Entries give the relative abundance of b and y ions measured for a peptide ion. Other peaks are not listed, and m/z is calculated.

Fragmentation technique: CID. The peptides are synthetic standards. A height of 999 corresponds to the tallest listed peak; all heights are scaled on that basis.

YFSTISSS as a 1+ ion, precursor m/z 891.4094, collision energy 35
#1 311.1390 101 (b2)
#2 393.1980 34 (y4)
#3 398.1711 90 (b3)
#4 494.2457 101 (y5)
#5 499.2187 101 (b4)
#6 581.2777 157 (y6)
#7 612.3028 999 (b5)
#8 699.3348 292 (b6)
#9 728.3461 22 (y7)
#10 786.3668 270 (b7)

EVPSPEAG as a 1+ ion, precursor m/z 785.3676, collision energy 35
#1 373.1718 210 (y4)
#2 557.2566 999 (y6)
#3 639.2985 10 (b6)
#4 710.3356 70 (b7)

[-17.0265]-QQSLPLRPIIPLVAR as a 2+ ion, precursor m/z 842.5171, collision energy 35
#1 240.0979 10 (b2)
#2 246.1561 10 (y2)
#3 327.1299 120 (b3)
#4 345.2245 10 (y3)
#5 439.7947 20 (y8^2)
#6 440.2140 70 (b4)
#7 452.2560 30 (b8^2)
#8 458.3085 30 (y4)
#9 517.8453 30 (y9^2)
#10 537.2667 60 (b5)
#11 555.3613 420 (y5)
#12 565.3400 40 (b10^2)
#13 574.3873 30 (y10^2)
#14 613.8664 70 (b11^2)
#15 622.9137 140 (y11^2)
#16 650.3508 30 (b6)
#17 668.4454 100 (y6)
#18 670.4084 90 (b12^2)
#19 679.4557 150 (y12^2)
#20 722.9717 60 (y13^2)
#21 755.4612 30 (b14^2)
#22 781.5294 50 (y7)
#23 787.0010 40 (y14^2)
#24 806.4519 350 (b7)
#25 878.5822 999 (y8)
#26 903.5047 20 (b8)
#27 1016.5887 140 (b9)
#28 1034.6833 20 (y9)
#29 1129.6729 749 (b10)
#30 1147.7673 20 (y10)
#31 1244.8202 50 (y11)
#32 1339.8097 130 (b12)
#33 1438.8781 110 (b13)
#34 1509.9152 250 (b14)

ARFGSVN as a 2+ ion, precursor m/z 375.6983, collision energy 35
#1 133.0608 370 (y1)
#2 228.1455 110 (b2)
#3 232.1292 40 (y2)
#4 309.6715 40 (b6^2)
#5 319.1612 30 (y3)
#6 432.2354 40 (b4)
#7 519.2674 70 (b5)
#8 523.2511 130 (y5)
#9 618.3358 999 (b6)